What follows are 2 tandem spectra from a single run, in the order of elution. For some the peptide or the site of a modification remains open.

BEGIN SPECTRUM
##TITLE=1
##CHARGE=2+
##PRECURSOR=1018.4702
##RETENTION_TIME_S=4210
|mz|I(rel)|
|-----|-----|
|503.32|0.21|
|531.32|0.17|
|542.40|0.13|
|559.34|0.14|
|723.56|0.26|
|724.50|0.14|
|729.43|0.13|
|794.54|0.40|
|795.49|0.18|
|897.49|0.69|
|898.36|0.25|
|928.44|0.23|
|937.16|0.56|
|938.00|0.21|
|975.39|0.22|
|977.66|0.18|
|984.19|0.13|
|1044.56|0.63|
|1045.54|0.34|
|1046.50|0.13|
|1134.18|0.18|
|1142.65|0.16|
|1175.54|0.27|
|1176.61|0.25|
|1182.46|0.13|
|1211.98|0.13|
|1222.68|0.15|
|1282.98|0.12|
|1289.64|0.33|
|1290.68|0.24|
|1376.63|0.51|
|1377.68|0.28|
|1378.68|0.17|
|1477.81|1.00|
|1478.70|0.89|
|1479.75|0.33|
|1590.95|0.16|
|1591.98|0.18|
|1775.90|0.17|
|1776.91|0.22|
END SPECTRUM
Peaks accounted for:
  503.32 y5
  531.32 a5
  542.40 b5-NH3
  559.34 b5
  723.56 y7
  724.50 y7 M+1
  729.43 b7-H2O
  794.54 y8
  795.49 y8 M+1
  897.49 y9
  898.36 y9 M+1
  937.16 y18²⁺
  1044.56 y10
  1045.54 y10 M+1
  1175.54 y11
  1176.61 y11 M+1
  1289.64 y12
  1290.68 y12 M+1
  1376.63 y13
  1377.68 y13 M+1
  1477.81 y14
  1478.70 y14 M+1
  1590.95 y15
  1591.98 y15 M+1
  1775.90 y17
  1776.91 y17 M+1
Sequences that fit:
1. YPGQITSNMFCAGYLEGGK: good, 90%

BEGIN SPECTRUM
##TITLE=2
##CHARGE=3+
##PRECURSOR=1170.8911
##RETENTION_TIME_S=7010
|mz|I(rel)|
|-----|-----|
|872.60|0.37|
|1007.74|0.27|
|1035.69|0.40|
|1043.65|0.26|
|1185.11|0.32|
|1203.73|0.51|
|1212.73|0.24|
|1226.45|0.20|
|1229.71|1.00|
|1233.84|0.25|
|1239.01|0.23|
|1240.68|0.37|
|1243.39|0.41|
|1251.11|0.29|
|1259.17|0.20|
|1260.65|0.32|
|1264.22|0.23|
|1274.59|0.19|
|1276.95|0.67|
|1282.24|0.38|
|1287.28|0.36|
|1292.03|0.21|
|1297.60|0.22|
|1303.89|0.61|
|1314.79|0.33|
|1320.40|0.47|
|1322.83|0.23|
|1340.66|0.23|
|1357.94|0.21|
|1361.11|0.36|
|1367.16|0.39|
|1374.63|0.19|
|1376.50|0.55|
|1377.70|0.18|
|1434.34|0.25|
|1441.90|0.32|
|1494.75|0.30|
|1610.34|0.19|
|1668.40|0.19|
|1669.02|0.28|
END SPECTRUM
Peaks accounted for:
  872.60 y7
  1035.69 y8
  1043.65 b10
  1185.11 y19²⁺
  1229.71 b12
  1239.01 b22²⁺
  1292.03 y21²⁺
  1320.40 b23²⁺
  1322.83 y10
  1340.66 b13-NH3
  1357.94 b13
  1610.34 b28-H2O²⁺
  1669.02 b29²⁺
Sequences that fit:
1. TPEVTCVVVDVSQDDPEVQ[+0.9840]FTWYINNEQVR: tentative, 50%
2. TPEVTCVVVDVSQ[+0.9840]DDPEVQFTWYINNEQVR: speculative, 20%
3. TPEVTCVVVDVSQDDPEVQFTWYINNEQVR as its M+1 isotope: speculative, 5%

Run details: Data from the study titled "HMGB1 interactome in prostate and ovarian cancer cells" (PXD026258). The sample analysed here came from Homo sapiens. Conditions of this sample: material: cancer cells. Proteolysis was carried out with trypsin. Measured on LTQ Orbitrap Velos (CID). MS2 resolution: low (0.5 m/z tolerance).